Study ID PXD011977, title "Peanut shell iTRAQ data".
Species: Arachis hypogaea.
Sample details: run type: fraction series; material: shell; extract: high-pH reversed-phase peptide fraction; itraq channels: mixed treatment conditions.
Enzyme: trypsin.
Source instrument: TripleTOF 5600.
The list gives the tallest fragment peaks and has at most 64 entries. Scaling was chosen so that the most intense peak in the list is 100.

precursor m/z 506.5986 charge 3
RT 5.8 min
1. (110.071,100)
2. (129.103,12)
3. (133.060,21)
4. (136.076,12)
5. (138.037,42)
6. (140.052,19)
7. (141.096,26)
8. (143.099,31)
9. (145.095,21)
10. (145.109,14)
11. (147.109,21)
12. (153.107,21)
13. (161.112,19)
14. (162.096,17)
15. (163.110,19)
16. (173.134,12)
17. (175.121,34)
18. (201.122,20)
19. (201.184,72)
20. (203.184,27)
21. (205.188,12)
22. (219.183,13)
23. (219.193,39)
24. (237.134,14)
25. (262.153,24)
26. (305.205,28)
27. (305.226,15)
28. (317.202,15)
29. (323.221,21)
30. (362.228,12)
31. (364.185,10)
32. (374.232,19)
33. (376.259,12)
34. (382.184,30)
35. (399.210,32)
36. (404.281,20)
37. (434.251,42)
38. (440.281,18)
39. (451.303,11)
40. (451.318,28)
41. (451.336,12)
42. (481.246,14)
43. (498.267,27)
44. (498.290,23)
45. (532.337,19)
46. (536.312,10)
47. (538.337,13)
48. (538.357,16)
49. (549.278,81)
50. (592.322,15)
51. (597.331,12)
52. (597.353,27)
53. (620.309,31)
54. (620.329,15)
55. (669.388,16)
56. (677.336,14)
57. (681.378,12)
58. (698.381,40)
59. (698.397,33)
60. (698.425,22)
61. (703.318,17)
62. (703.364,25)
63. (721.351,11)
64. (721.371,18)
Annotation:
175.121 y1 +R
262.153 y2 +S
399.210 y3 +H
498.290 y4 +V
597.353 y5 +V
698.397 y6 +T
434.251 b1 +(+304.21)-E
549.278 b2 +D
620.329 b3 +A
721.371 b4 +T
382.184 y3-NH3
481.246 y4-NH3
681.378 y6-NH3
703.364 b4-H2O
592.322 a3
110.071 imm. H
Assignment: (+304.21)-EDATVTVVHSR (very high)
Modified residues: an iTRAQ 8-plex tag on the N-terminus
Formula: C57[13C]7H108N19[15N]O22
Calculated monoisotopic mass: 1516.8152 Da
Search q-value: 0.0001
Neutral mass: 1516.774 Da
Residues whose order the peaks leave open: none